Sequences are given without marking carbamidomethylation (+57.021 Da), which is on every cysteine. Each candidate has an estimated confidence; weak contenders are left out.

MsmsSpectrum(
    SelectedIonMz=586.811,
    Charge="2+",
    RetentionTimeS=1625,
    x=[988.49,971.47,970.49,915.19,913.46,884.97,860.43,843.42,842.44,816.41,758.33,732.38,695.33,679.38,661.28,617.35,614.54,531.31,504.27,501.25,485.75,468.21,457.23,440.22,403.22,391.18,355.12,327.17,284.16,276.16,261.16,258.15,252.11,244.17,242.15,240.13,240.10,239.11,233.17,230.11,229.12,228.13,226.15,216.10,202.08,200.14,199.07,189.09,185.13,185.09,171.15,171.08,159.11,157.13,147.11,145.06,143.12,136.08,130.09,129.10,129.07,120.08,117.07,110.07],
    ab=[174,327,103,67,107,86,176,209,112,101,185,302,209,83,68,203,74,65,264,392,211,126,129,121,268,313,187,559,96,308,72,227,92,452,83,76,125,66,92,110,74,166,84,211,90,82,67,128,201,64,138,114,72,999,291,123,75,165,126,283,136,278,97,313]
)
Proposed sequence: AIQQDLLDEK, probability 0.99
Matched intensity: 41%; Taxon: Saccharomyces cerevisiae; Cleavage: one end was not made by the enzyme
Fragment ions: 129.10 is y1-H2O, 130.09 is y1-NH3, 147.11 is y1, 157.13 is a2, 185.13 is b2, 258.15 is y2-H2O, 276.16 is y2, 391.18 is y3, 485.75 is y8-H2O²⁺, 504.27 is y4, 617.35 is y5, 732.38 is y6, 843.42 is y7-NH3, 860.43 is y7, 970.49 is y8-H2O, 971.47 is y8-NH3, 988.49 is y8

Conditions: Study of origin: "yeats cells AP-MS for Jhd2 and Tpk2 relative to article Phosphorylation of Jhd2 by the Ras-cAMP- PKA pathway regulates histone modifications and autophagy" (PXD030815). Sample from Saccharomyces cerevisiae. Proteolysis was carried out with trypsin. Setup: Q Exactive HF, HCD.